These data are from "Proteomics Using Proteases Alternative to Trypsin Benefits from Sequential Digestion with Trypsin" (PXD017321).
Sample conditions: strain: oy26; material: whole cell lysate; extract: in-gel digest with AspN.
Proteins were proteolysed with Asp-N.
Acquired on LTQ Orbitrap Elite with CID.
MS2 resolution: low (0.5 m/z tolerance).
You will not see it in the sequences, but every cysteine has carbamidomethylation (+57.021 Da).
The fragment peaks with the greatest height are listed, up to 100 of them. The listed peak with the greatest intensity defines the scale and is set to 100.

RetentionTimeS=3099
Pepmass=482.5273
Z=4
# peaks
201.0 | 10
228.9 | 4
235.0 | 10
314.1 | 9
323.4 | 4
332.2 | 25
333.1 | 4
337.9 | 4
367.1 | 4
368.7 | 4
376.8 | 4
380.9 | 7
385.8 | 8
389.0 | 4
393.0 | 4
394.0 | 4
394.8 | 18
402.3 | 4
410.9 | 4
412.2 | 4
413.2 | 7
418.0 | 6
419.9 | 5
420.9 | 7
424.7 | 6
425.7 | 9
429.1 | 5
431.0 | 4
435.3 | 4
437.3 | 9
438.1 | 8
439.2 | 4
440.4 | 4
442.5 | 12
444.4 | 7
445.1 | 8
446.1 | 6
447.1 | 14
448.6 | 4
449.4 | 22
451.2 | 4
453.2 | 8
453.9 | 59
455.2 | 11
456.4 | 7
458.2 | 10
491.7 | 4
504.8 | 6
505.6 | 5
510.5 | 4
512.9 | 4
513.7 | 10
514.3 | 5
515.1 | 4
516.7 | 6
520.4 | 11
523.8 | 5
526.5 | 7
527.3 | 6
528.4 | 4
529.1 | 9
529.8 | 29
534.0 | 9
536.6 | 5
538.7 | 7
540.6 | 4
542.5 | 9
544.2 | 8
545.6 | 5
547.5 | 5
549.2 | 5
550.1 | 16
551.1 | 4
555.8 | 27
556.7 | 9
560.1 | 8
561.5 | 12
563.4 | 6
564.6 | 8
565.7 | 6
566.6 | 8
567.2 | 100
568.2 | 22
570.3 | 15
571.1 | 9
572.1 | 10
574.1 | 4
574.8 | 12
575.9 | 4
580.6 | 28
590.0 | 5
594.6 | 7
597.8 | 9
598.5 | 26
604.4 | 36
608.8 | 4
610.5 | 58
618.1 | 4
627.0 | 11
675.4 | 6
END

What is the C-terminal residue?
V = valine.

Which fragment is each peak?
b6++	394.8
y10++	570.3
b15+++	604.4
y11++	627.0
b5	675.4

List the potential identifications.
  DFQRKLLSHTERVKAV: 99%

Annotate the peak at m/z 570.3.
m/z 570.3 is due to y10++, that is, the last 10 residues (LSHTERVKAV), charge 2+.

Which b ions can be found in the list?
b5, b6 and b15.

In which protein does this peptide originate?
Probable coatomer subunit beta' (sec27, O42937), residues 5 to 20.

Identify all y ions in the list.
y10 and y11.